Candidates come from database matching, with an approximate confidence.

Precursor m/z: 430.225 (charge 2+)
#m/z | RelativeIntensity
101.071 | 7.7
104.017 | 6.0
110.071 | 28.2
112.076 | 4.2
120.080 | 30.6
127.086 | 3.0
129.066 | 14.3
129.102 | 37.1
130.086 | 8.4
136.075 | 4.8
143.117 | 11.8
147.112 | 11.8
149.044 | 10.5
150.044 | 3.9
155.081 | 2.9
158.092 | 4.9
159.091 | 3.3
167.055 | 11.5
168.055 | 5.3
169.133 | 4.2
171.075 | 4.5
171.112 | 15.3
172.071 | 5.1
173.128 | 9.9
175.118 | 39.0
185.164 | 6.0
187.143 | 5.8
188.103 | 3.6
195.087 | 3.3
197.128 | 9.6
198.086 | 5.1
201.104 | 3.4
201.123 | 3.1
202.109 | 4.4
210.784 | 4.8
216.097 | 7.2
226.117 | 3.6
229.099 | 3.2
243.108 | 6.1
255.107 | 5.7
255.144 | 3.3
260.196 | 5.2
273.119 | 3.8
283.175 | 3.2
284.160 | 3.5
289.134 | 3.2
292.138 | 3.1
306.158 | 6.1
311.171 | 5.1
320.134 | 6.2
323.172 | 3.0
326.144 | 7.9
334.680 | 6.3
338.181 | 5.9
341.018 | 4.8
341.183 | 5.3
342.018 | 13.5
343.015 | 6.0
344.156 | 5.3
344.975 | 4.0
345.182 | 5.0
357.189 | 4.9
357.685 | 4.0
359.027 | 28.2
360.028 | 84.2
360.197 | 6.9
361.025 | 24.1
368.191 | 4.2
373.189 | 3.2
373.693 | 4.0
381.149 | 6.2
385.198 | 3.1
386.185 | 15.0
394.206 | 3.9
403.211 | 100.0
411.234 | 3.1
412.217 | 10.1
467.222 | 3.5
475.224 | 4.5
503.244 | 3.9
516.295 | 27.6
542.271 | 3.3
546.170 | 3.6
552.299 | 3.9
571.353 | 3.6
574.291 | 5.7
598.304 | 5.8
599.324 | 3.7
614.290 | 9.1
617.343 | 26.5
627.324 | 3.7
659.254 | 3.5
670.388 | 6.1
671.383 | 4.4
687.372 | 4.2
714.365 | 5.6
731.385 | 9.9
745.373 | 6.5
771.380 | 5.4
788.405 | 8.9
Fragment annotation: 175.118 [y1 +R]; 306.158 [y2 +M]; 403.211 [y3 +P]; 516.295 [y4 +L]; 617.343 [y5 +T]; 731.385 [y6 +N]; 788.405 [y7 +G]; 129.066 [b2 +AG]; 243.108 [b3 +N]; 344.156 [b4 +T]; 158.092 [y1-NH3]; 289.134 [y2-NH3]; 385.198 [y3-H2O]; 386.185 [y3-NH3]; 714.365 [y6-NH3]; 357.189 [y6-H2O^2+]; 357.685 [y6-NH3^2+]; 771.380 [y7-NH3]; 326.144 [b4-H2O]; 101.071 [a2]; 255.107 [internal GNT-H2O]; 273.119 [internal GNT]
Potential peptides: {"AGNTLPMR": 0.99}
Modifications: none
Elemental formula: C35H62N12O11S
Theoretical neutral mass: 858.4382 Da
Intensity explained: 33%
Cleavages seen: 7 of 7
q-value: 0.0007

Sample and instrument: For digestion, trypsin was used. For these measurements the instrument was Q Exactive HF.